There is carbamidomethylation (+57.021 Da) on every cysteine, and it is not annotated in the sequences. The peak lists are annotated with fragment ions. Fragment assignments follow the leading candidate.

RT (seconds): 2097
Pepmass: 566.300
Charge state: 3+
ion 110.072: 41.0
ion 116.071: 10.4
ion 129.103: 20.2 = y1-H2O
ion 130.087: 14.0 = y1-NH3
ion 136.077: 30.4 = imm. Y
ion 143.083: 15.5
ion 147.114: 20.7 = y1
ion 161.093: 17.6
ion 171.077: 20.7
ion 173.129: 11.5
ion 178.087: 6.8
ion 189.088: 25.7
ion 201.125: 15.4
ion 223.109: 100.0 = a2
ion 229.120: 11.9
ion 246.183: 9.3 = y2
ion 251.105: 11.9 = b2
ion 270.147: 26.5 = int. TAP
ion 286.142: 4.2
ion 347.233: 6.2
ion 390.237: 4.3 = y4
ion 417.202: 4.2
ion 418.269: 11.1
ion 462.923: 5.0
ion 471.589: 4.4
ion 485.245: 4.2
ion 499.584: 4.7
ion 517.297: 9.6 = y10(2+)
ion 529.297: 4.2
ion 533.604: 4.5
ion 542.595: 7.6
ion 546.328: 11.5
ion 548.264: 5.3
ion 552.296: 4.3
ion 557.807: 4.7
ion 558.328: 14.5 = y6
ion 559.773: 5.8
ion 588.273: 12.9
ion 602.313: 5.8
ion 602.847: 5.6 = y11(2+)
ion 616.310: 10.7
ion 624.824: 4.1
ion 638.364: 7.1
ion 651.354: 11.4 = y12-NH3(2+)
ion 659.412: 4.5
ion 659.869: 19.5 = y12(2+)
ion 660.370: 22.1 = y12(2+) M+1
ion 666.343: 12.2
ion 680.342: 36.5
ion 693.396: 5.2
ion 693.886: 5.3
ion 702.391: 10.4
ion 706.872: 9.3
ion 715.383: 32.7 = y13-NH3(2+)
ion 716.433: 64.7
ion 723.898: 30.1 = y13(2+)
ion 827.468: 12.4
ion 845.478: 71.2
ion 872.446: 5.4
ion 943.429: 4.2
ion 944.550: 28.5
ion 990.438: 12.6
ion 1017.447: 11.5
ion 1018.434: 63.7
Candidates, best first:
#1 SYQNK(carb)FRTAPAGSVK, probability 0.90
Modifications: carbamylation on K5
Chemical formula: C74H117N23O23
Theoretical neutral mass: 1695.8693 Da
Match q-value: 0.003
Protein's organism: Pogona vitticeps
Order not shown by the fragments: S1-Y2, F6-A9, P10-A11, G12-S13

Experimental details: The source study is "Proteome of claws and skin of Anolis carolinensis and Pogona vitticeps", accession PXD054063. Organisms in this study: Anolis carolinensis and Pogona vitticeps. The sample: material: back skin. Proteolysis was carried out with trypsin. The measurements used Orbitrap Exploris 480 as the mass spectrometer and HCD for fragmentation.